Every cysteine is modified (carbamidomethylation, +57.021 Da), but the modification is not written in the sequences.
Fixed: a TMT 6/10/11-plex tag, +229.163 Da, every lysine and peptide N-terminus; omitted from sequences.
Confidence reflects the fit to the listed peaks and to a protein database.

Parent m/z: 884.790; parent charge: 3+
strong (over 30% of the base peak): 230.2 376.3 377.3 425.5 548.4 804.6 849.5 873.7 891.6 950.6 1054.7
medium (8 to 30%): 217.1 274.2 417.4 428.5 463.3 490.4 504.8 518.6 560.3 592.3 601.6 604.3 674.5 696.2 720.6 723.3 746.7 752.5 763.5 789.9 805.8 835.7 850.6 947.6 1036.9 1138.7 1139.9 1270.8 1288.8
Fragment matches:
m/z 376.3: y1
m/z 425.5: y6^2
m/z 490.4: b2
m/z 548.4: y3
m/z 601.6: b8^2
m/z 604.3: b3
m/z 752.5: y5
m/z 804.6: b5
m/z 849.5: y6
m/z 850.6: y6 13C
m/z 891.6: b6
m/z 950.6: y7
m/z 1054.7: b7
m/z 1138.7: y9 or y19^2
m/z 1288.8: b9
Candidate peptides:
- FINEASYM[Oxidation]SILGMTPGFGDK [95%]
Modifications: oxidation on M8
Calculated monoisotopic mass: 2651.3381 Da
Intensity explained: 51%
Bonds covered: 12 of 19
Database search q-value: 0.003
Source protein: Glutamate dehydrogenase 1, mitochondrial (GLUD1, P00367)
Organism: Homo sapiens
Precursor neutral mass: 2651.348 Da

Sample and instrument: Sample: Homo sapiens. Enzyme used for proteolysis: trypsin. Fragmentation: HCD; instrument: Orbitrap Fusion. MS2 resolution: low (0.5 m/z tolerance).